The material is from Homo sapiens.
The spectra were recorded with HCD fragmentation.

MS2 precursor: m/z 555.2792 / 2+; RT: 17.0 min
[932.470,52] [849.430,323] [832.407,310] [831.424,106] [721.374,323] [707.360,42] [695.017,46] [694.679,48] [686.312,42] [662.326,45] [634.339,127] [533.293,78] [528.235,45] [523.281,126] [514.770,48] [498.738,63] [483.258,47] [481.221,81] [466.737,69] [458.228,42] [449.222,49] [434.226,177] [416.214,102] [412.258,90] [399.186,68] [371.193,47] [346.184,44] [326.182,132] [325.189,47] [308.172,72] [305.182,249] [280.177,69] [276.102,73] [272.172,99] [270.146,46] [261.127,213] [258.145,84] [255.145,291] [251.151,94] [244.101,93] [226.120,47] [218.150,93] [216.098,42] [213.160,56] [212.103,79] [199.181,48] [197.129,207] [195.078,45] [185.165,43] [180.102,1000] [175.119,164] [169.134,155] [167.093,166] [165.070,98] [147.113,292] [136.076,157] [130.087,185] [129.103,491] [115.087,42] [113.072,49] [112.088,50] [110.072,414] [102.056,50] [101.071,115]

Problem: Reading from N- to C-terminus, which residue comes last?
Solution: K, lysine.

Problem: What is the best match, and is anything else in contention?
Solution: LM(ox)QSTVESAK
How sure: 99%
Other contenders: none

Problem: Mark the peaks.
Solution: 101.071 is imm Q | 102.056 is imm E | 129.103 is y1-H2O | 130.087 is y1-NH3 | 147.113 is y1 | 197.129 is b2-CH4SO | 218.150 is y2 | 258.145 is y5-H2O^2 | 261.127 is b2 | 305.182 is y3 | 325.189 is b3-CH4SO | 416.214 is y4-H2O | 434.226 is y4 | 466.737 is y9-CH4SO^2 | 498.738 is y9^2 | 523.281 is p-CH4SO^2 | 533.293 is y5 | 634.339 is y6 | 721.374 is y7 | 831.424 is y8-H2O | 832.407 is y8-NH3 | 849.430 is y8 | 932.470 is y9-CH4SO

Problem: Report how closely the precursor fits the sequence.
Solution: The error is +0.4 ppm, given a calculated m/z of 555.2790.

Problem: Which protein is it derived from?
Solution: C-1-tetrahydrofolate synthase, cytoplasmic (MTHFD1, P11586), residues 283 to 292.

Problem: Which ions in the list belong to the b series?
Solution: b2.

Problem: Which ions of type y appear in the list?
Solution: y1, y2, y3, y4, y5, y6, y7, y8 and y9.